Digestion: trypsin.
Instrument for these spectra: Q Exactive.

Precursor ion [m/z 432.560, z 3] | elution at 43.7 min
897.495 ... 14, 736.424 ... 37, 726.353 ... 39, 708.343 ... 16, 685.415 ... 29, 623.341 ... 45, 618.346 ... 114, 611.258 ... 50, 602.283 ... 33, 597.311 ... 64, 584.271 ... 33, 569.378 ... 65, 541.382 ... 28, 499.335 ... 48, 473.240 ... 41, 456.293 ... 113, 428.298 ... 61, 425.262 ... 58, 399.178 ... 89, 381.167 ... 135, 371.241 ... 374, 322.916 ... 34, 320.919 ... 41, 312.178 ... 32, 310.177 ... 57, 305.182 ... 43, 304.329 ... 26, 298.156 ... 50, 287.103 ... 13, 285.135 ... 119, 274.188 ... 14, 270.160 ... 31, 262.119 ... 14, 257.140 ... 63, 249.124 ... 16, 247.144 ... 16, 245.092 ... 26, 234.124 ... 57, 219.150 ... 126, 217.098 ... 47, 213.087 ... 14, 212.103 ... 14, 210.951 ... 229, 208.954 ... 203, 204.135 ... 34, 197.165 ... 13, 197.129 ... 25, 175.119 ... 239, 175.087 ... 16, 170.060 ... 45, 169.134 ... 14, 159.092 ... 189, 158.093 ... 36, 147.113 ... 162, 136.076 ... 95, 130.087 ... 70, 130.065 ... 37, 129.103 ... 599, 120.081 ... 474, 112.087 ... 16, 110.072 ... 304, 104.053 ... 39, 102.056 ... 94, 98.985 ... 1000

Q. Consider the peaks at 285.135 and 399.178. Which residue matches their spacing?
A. Measured gap 114.043 versus residue mass 114.043: a match to asparagine (N).

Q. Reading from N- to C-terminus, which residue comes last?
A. Arginine (R).

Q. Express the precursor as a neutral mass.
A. The expression (m/z − 1.00728) × 3 evaluates to 1294.658 Da.

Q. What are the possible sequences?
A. HFNPDWKPVR
Match confidence: 0.99

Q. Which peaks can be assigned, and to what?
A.
Imm-H 110.072
Imm-R-NH3 112.087
Imm-F 120.081
y1-NH3 158.093
Imm-W 159.092
y1 175.119
a2 257.140
y2 274.188
b2 285.135
y3 371.241
b3-H2O 381.167
b3 399.178
y4 499.335
b5 611.258
y5 685.415
y7 897.495

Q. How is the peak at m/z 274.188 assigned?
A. That peak, m/z 274.188, is y2: the last 2 residues (VR), charge 1+.

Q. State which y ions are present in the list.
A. y1, y2, y3, y4, y5 and y7.

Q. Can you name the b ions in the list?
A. b2, b3 and b5.